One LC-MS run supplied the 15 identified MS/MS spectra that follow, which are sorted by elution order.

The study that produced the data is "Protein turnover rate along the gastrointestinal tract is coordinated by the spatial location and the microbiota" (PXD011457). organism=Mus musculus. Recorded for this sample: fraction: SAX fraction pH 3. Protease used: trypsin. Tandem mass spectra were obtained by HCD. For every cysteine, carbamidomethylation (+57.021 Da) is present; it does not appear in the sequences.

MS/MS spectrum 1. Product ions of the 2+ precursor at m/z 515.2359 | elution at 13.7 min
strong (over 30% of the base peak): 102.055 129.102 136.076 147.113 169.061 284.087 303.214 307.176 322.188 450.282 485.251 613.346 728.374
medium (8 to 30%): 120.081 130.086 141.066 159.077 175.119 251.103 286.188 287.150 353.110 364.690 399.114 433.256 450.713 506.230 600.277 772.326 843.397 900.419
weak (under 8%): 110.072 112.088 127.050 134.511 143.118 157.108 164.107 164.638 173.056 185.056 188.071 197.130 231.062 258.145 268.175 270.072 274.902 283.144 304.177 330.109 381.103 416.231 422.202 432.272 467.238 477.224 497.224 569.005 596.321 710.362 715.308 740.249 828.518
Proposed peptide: EGDDYFRK (high, 99%)
Calculated mass: 1028.4563 Da; Organism: Mus musculus; Residues the ladder does not order: none
Peak labels: y1 147.113 | y2 303.214 | y3 450.282 | y4 613.346 | y4++ 307.176 | y5 728.374 | y5++ 364.690 | y6 843.397 | y6++ 422.202 | y7 900.419 | y7++ 450.713 | y1-H2O 129.102 | y1-NH3 130.086 | y2-NH3 286.188 | y3-H2O 432.272 | y3-NH3 433.256 | y4-NH3 596.321 | y5-H2O 710.362 | b2-H2O 169.061 | b3-H2O 284.087 | b4-H2O 399.114 | a1 102.055 | a2 159.077 | prec-H2O++ 506.230 | internal GD 173.056 | internal DD 231.062 | internal FR 304.177 | internal YFR 467.238 | imm. R-NH3 112.088 | imm. F 120.081 | imm. Y 136.076

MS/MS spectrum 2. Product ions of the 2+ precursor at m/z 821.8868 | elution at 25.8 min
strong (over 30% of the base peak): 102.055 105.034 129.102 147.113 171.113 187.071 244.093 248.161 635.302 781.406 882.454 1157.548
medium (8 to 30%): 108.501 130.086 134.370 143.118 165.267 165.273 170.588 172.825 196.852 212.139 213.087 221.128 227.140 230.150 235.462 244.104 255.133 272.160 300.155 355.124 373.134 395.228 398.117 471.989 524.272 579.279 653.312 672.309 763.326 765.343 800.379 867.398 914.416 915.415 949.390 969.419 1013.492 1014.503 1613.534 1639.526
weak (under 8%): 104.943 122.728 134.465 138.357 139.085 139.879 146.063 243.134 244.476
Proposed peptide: LGEGEGSMTKEEFTK (high, 99%)
Calculated mass: 1641.7556 Da; Organism: Mus musculus; Residues the ladder does not order: G4-E5, G6-S7
Peak labels: y1 147.113 | y2 248.161 | y3 395.228 | y4 524.272 | y5 653.312 | y6 781.406 | y7 882.454 | y8 1013.492 | y10 1157.548 | y10++ 579.279 | y12++ 672.309 | y14++ 765.343 | b2 171.113 | b3 300.155 | y1-H2O 129.102 | y1-NH3 130.086 | y2-H2O 230.150 | y5-H2O 635.302 | a2 143.118 | a3 272.160 | internal GE 187.071 | internal GEG 244.093 | internal GEGE 373.134 | imm. E 102.055 | y8 isotope 1014.503

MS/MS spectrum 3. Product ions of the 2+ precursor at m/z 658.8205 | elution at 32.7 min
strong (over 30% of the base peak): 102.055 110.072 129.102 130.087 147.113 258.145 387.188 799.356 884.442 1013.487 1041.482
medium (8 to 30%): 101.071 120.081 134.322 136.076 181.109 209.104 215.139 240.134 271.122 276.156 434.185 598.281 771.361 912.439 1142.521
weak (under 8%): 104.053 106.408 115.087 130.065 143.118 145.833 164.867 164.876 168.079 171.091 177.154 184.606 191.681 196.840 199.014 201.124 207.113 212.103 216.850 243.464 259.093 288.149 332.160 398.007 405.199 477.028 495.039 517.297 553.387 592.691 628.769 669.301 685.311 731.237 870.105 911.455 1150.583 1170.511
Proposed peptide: MRYFSNIEEK (high, 99%)
Calculated mass: 1315.6231 Da; Organism: Mus musculus; Residues the ladder does not order: M1-R2, Y3-F4
Peak labels: y1 147.113 | y2 276.156 | y3 405.199 | b2 288.149 | b4 598.281 | b5 685.311 | b6 799.356 | b7 912.439 | b8 1041.482 | y1-H2O 129.102 | y1-NH3 130.087 | y2-H2O 258.145 | y3-H2O 387.188 | b2-NH3 271.122 | b3-NH3 434.185 | a6 771.361 | a7 884.442 | a8 1013.487 | internal EE 259.093 | imm. E 102.055 | imm. M 104.053 | imm. F 120.081 | imm. Y 136.076

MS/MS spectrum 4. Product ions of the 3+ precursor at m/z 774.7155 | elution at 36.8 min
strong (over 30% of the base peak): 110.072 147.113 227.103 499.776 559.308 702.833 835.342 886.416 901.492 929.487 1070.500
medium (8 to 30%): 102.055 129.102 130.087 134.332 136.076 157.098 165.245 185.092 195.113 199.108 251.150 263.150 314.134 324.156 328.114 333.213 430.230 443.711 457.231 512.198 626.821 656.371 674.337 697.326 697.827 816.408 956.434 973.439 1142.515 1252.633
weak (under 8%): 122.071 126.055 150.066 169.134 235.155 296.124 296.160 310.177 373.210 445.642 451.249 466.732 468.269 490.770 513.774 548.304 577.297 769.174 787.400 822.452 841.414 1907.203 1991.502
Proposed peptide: ERKLECLPPEPSPDDPESVK (high, 99%)
Calculated mass: 2321.1209 Da; Organism: Mus musculus; Residues the ladder does not order: E1-E5, P9-E10, P13-D14, P16-E17, S18-V19
Peak labels: y1 147.113 | y3 333.213 | y5 559.308 | y6 674.337 | y8 886.416 | y8++ 443.711 | y9 973.439 | y10 1070.500 | y13++ 697.326 | b5 656.371 | b6 816.408 | b7 929.487 | b8++ 513.774 | b10 1252.633 | b10++ 626.821 | y1-H2O 129.102 | y1-NH3 130.087 | a1 102.055 | a7 901.492 | internal EPS-H2O 296.124 | internal EPS 314.134 | internal PPE 324.156 | internal PDD 328.114 | internal PSPDD 512.198 | y13++ isotope 697.827

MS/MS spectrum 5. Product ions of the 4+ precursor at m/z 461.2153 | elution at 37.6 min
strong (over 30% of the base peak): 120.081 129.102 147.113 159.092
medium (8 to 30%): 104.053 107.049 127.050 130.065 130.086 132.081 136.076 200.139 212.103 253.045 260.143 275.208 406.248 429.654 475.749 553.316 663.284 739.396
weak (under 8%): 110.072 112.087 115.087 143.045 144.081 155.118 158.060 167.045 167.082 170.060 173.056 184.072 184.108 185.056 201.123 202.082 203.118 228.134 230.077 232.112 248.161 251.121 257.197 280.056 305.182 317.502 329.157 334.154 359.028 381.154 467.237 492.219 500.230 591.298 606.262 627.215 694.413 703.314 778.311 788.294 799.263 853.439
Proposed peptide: NDGNYRGDPNWFMKK (high, 99%)
Calculated mass: 1840.8315 Da; Organism: Mus musculus; Residues the ladder does not order: N1-D2, G3-D8
Peak labels: y1 147.113 | y2 275.208 | y3 406.248 | y4 553.316 | y5 739.396 | y6 853.439 | y7++ 475.749 | y7+++ 317.502 | b2 230.077 | y1-H2O 129.102 | y1-NH3 130.086 | y2-H2O 257.197 | y7-NH3++ 467.237 | a2 202.082 | internal DG 173.056 | internal PN-CO 184.108 | internal PN 212.103 | internal MK 260.143 | internal RGD 329.157 | internal WF 334.154 | internal YRGD 492.219 | imm. M 104.053 | imm. R-NH3 112.087 | imm. F 120.081 | imm. Y 136.076 | imm. W 159.092

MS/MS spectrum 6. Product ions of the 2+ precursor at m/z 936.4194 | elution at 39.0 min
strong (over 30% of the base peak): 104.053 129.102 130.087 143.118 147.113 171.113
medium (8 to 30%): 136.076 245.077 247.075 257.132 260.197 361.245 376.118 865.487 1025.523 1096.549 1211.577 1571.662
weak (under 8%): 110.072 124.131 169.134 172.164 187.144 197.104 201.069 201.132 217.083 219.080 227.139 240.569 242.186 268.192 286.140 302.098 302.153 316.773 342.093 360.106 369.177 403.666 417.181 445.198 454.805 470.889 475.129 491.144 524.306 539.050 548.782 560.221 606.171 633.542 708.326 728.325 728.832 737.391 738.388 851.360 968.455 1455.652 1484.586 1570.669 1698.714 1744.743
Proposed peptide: GIMDEDDACGRQYTLK (high, 99%)
Calculated mass: 1870.8189 Da; Organism: Mus musculus; Residues the ladder does not order: G1-I2, E5-D6, G10-Q12
Peak labels: y1 147.113 | y2 260.197 | y3 361.245 | y4 524.306 | y7 865.487 | y8 1025.523 | y9 1096.549 | y9++ 548.782 | y10 1211.577 | y12 1455.652 | y12++ 728.325 | y13 1570.669 | y14++ 851.360 | b2 171.113 | b3 302.153 | b4 417.181 | y1-H2O 129.102 | y1-NH3 130.087 | y2-H2O 242.186 | a2 143.118 | internal DE-CO 217.083 | internal MD-CO 219.080 | internal DE 245.077 | internal MD 247.075 | internal DDA 302.098 | internal DED-H2O 342.093 | internal DED 360.106 | internal MDE 376.118 | internal ACGR 445.198 | internal DEDD 475.129 | internal MDED 491.144 | imm. M 104.053 | imm. Y 136.076 | y12++ isotope 728.832

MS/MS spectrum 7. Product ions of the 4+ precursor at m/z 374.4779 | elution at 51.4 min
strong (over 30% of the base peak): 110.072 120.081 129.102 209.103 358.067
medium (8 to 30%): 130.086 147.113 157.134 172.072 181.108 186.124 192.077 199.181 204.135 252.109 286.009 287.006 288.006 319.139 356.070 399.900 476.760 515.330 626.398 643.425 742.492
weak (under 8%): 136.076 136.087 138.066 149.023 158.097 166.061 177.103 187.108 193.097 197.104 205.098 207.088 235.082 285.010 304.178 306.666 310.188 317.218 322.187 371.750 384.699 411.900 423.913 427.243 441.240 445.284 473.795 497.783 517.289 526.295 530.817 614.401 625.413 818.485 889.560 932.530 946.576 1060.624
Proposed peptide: ILAHNGFVGRLIGK (high, 99%)
Calculated mass: 1493.8831 Da; Organism: Mus musculus; Residues the ladder does not order: I1-A3, G9-L11
Peak labels: y1 147.113 | y2 204.135 | y3 317.218 | y6 643.425 | y7 742.492 | y7++ 371.750 | y8 889.560 | y8++ 445.284 | y9 946.576 | y9++ 473.795 | y10 1060.624 | y10++ 530.817 | y11+++ 399.900 | y1-H2O 129.102 | y1-NH3 130.086 | y2-H2O 186.124 | y2-NH3 187.108 | y6-NH3 626.398 | a2 199.181 | internal NG 172.072 | internal GF-CO 177.103 | internal AH-CO 181.108 | internal GF 205.098 | internal AH 209.103 | internal HN 252.109 | internal NGF 319.139 | internal LAH 322.187 | imm. H 110.072 | imm. F 120.081

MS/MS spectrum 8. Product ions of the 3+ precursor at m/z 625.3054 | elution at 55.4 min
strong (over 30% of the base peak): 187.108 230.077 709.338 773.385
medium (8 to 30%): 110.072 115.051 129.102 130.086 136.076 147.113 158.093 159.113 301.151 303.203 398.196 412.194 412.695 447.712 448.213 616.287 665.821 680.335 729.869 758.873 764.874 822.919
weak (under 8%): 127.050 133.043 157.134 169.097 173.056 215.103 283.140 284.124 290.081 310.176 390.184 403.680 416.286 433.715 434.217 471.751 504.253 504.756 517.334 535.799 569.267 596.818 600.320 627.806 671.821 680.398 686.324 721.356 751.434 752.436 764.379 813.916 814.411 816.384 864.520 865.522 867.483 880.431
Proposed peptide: GGDVSVCEWYRRVYK (high, 99%)
Calculated mass: 1872.8941 Da; Organism: Mus musculus; Residues the ladder does not order: W9-V13
Peak labels: y1 147.113 | y2 310.176 | y7++ 535.799 | y8++ 600.320 | y9++ 680.335 | y10++ 729.869 | y11++ 773.385 | y12++ 822.919 | y13++ 880.431 | b2 115.051 | b3 230.077 | y1-H2O 129.102 | y1-NH3 130.086 | y6-NH3 867.483 | y9-NH3++ 671.821 | y10-NH3++ 721.356 | y11-H2O++ 764.379 | y11-NH3++ 764.874 | y12-H2O++ 813.916 | y12-NH3++ 814.411 | internal VS-CO 159.113 | internal VS-H2O 169.097 | internal GD 173.056 | internal VS 187.108 | internal DV 215.103 | internal CE 290.081 | imm. C(cam) 133.043 | imm. Y 136.076
Looks chimeric with: NGQTREHALLAYTLGVK [z=3] - y3 303.203 | y4 416.286 | y5 517.334 | y6 680.398 | b6 686.324 | y7 751.434 | y8 864.520

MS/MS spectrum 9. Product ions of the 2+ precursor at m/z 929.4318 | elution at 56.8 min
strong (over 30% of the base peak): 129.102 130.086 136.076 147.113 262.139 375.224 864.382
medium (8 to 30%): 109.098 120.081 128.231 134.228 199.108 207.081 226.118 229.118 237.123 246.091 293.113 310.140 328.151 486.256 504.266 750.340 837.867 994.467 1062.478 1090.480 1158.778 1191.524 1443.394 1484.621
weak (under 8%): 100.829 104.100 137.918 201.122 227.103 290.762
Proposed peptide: [Acetyl]-STRESFNPETYELDK (high, 99%)
Calculated mass: 1856.8428 Da; Organism: Mus musculus; Residues the ladder does not order: S1-F6, P8-E9
Peak labels: y1 147.113 | y2 262.139 | y3 375.224 | y4 504.266 | y8 994.467 | b6 750.340 | b7 864.382 | b9 1090.480 | b10 1191.524 | y1-H2O 129.102 | y1-NH3 130.086 | y4-H2O 486.256 | a9 1062.478 | internal PE-CO 199.108 | internal LD-CO 201.122 | internal PE 227.103 | internal LD 229.118 | internal YE 293.113 | internal PET-H2O 310.140 | internal PET 328.151 | imm. F 120.081 | imm. Y 136.076

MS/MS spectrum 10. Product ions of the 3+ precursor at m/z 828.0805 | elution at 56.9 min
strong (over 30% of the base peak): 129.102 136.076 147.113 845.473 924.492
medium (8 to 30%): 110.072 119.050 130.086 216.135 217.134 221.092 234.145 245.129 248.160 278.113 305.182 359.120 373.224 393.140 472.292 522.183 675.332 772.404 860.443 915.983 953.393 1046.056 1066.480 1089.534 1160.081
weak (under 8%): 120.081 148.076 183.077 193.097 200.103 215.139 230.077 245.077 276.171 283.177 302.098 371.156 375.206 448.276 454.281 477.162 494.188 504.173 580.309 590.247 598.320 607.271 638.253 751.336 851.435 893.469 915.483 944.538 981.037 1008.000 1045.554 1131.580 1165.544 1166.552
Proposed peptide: YGGDEIPFSPYRVRAVPTGDASK (fairly high, 90%)
Calculated mass: 2481.2288 Da; Organism: Mus musculus; Residues the ladder does not order: P7-V16, P17-D20
Peak labels: y1 147.113 | y2 234.145 | y3 305.182 | y7 675.332 | y17++ 924.492 | y18++ 981.037 | y19++ 1045.554 | y21++ 1131.580 | y22++ 1160.081 | b2 221.092 | b3 278.113 | b4 393.140 | b5 522.183 | b20++ 1089.534 | y1-H2O 129.102 | y1-NH3 130.086 | y2-H2O 216.135 | y17-H2O++ 915.483 | y17-NH3++ 915.983 | b5-H2O 504.173 | a2 193.097 | a5 494.188 | internal PF-CO 217.134 | internal GGD 230.077 | internal DE 245.077 | internal PF 245.129 | internal GDE 302.098 | internal GGDE 359.120 | internal PTGD 371.156 | imm. F 120.081 | imm. Y 136.076 | y19++ isotope 1046.056
Looks chimeric with: AQDEGHLSDIVPFKVPGKDTVTK [z=3] - b2 200.103 | y2 248.160 | y4 448.276 | b6 638.253 | b7 751.336 | y8 845.473 | y9 944.538 | b9 953.393 | b10 1066.480 | b11 1165.544

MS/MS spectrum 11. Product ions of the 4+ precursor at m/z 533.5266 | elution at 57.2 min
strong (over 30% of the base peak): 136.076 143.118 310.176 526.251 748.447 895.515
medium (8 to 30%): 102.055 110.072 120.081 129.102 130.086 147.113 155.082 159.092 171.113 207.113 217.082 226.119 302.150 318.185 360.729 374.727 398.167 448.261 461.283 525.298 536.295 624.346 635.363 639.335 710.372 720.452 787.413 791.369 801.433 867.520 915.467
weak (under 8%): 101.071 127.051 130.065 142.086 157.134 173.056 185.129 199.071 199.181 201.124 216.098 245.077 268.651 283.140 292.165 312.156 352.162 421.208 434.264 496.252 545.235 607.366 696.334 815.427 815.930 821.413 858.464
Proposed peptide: RLEHVIFPGAGDEAISEYK (high, 99%)
Calculated mass: 2130.0746 Da; Organism: Mus musculus; Residues the ladder does not order: R1-H4, P8-G9, A10-E13, S16-E17
Peak labels: y1 147.113 | y2 310.176 | y4 526.251 | y5 639.335 | y6 710.372 | b4 536.295 | b4++ 268.651 | b5 635.363 | b5++ 318.185 | b6 748.447 | b6++ 374.727 | b7 895.515 | b7++ 448.261 | b9++ 525.298 | y1-H2O 129.102 | y1-NH3 130.086 | y2-H2O 292.165 | y3-H2O 421.208 | a5 607.366 | a6 720.452 | a7 867.520 | internal PG 155.082 | internal AI-CO 157.134 | internal GD 173.056 | internal AI 185.129 | internal SE-H2O 199.071 | internal IS 201.124 | internal SE 217.082 | internal PGA 226.119 | internal DE 245.077 | internal PGAG 283.140 | internal FPG 302.150 | internal PGAGD 398.167 | imm. E 102.055 | imm. H 110.072 | imm. F 120.081 | imm. Y 136.076

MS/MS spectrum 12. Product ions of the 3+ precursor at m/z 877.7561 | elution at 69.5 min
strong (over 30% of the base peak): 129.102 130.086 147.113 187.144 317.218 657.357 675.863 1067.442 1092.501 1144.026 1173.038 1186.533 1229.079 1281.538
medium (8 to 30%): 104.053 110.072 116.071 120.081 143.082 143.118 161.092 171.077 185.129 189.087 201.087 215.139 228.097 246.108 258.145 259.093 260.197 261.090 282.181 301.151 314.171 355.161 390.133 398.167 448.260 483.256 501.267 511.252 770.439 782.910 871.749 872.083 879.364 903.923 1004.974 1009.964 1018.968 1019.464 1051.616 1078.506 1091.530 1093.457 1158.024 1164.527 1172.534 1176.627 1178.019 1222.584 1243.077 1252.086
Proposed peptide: STGMSSRSGTDVDAANLRETFMGLK (fairly high, 90%)
Calculated mass: 2630.2428 Da; Organism: Mus musculus; Residues the ladder does not order: S1-T2, M4-D11, V12-D13, A14-R18, E19-T20
Peak labels: y1 147.113 | y2 260.197 | y3 317.218 | y4 448.260 | y12++ 675.863 | y14++ 782.910 | b2 189.087 | b3 246.108 | b11 1067.442 | b13 1281.538 | b18++ 903.923 | b20++ 1018.968 | b21++ 1092.501 | b22++ 1158.024 | b23++ 1186.533 | b24++ 1243.077 | y1-H2O 129.102 | y1-NH3 130.086 | b2-H2O 171.077 | b3-H2O 228.097 | b20-H2O++ 1009.964 | b23-NH3++ 1178.019 | a2 161.092 | prec-H2O+++ 871.749 | prec-NH3+++ 872.083 | internal AA 143.082 | imm. M 104.053 | imm. F 120.081 | b20++ isotope 1019.464

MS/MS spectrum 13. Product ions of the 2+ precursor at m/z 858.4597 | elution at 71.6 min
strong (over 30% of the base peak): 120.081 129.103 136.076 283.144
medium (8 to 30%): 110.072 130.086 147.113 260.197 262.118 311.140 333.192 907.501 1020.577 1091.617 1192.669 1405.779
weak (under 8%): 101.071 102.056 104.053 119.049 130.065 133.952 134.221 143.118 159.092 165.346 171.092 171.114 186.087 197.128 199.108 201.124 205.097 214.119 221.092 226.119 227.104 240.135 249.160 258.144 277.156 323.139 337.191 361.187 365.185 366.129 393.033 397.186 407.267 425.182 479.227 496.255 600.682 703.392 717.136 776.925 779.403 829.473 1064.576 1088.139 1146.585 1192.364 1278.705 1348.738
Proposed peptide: YFGGVTALSREQFLK (high, 99%)
Calculated mass: 1714.9043 Da; Organism: Mus musculus; Residues the ladder does not order: S9-Q12
Peak labels: y1 147.113 | y2 260.197 | y3 407.267 | y7 907.501 | y8 1020.577 | y9 1091.617 | y10 1192.669 | y12 1348.738 | y13 1405.779 | y13++ 703.392 | y14++ 776.925 | b2 311.140 | b4 425.182 | y1-H2O 129.103 | y1-NH3 130.086 | a2 283.144 | a4 397.186 | internal VT 201.124 | internal FG 205.097 | internal GGV 214.119 | internal GVT-H2O 240.135 | internal GVT 258.144 | internal FGG 262.118 | internal FGGV 361.187 | imm. Q 101.071 | imm. E 102.056 | imm. F 120.081 | imm. Y 136.076

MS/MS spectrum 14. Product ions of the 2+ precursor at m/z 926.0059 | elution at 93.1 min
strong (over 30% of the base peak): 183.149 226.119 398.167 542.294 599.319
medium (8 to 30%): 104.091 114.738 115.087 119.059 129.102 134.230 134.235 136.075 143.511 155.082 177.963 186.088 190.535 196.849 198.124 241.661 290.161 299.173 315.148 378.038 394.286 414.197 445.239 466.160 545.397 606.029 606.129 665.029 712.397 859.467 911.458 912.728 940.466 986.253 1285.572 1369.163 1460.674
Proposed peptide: PLPQGDVTALFLGPPGSGK (fairly high, 90%)
Calculated mass: 1849.9938 Da; Organism: Mus musculus; Residues the ladder does not order: P1-L10, P15-K19
Peak labels: y5 445.239 | y6 542.294 | y7 599.319 | y8 712.397 | y9 859.467 | y1-H2O 129.102 | a2 183.149 | internal PQGD 398.167

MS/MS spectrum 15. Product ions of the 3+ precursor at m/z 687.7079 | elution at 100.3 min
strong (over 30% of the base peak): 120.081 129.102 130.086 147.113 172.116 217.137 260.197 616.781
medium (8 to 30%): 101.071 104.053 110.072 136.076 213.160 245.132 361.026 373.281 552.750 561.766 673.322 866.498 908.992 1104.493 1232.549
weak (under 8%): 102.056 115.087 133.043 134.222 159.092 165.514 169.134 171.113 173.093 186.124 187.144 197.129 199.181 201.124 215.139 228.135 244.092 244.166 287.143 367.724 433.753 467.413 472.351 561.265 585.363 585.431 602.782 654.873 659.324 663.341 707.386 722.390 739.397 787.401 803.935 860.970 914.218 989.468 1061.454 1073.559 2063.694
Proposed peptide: MIPGFRDLTSDDQIVLLK (fairly high, 90%)
Calculated mass: 2060.0976 Da; Organism: Mus musculus; Residues the ladder does not order: M1-I2, P3-Q13
Peak labels: y1 147.113 | y2 260.197 | y3 373.281 | y3++ 187.144 | y4 472.351 | y5 585.431 | y16++ 908.992 | b2 245.132 | y1-H2O 129.102 | y1-NH3 130.086 | a2 217.137 | imm. Q 101.071 | imm. M 104.053 | imm. F 120.081